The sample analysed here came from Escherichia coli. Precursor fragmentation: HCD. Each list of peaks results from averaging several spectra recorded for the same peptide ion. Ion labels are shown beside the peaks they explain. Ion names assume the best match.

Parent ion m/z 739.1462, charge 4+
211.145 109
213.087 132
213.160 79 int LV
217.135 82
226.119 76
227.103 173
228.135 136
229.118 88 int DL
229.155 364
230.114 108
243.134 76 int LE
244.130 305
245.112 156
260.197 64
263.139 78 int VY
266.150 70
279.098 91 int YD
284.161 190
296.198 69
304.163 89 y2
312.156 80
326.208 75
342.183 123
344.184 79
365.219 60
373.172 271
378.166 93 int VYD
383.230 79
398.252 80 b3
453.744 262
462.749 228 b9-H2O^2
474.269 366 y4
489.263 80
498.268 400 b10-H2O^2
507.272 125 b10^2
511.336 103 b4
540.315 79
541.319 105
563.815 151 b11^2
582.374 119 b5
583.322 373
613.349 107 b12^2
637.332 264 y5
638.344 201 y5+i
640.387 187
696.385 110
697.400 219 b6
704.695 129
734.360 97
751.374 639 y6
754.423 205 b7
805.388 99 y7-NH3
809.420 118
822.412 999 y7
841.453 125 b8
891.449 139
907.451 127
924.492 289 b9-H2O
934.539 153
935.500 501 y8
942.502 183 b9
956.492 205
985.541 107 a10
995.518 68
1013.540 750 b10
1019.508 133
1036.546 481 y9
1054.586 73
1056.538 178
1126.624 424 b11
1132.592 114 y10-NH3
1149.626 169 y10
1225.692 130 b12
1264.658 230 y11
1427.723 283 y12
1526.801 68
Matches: {"RLQLADGSTALVTTVYDLTLANYGLER": "99%"}
Modifications: none | Elemental formula: C130H213N35O43 | Calculated mass: 2952.5557 Da | Share of listed intensity explained: 61% | Protein match: Respiratory nitrate reductase 1 alpha chain (narG, P09152) | Protein positions: 460-486 | Taxon: Escherichia coli | Residues whose order the peaks leave open: R1-Q3, T13-V15, G24-L25, E26-R27